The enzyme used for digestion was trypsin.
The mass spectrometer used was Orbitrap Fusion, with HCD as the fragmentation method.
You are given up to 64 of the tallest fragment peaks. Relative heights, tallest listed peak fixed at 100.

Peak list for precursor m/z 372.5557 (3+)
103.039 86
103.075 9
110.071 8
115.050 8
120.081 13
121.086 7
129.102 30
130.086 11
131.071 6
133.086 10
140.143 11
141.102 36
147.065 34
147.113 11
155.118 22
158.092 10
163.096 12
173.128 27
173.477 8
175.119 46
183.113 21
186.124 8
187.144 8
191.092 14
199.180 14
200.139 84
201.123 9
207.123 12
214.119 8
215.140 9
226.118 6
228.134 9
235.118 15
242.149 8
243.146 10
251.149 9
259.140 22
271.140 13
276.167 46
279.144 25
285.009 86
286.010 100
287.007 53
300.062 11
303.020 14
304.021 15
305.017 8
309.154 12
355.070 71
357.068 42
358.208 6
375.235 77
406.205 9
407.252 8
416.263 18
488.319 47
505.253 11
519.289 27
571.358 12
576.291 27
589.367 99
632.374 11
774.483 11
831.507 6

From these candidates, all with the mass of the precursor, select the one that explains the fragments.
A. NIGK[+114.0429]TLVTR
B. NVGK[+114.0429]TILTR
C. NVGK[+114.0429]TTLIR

Best fit: A

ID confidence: almost certain
Peak assignments: 589.367 y5 | 200.139 a2 | 375.235 y3 | 488.319 y4 | 276.167 y2 | 175.119 y1 | 259.140 y2-NH3 | 571.358 y5-H2O | 158.092 y1-NH3 | 228.134 b2 | 407.252 y6-H2O++ | 358.208 y3-NH3 | 831.507 y6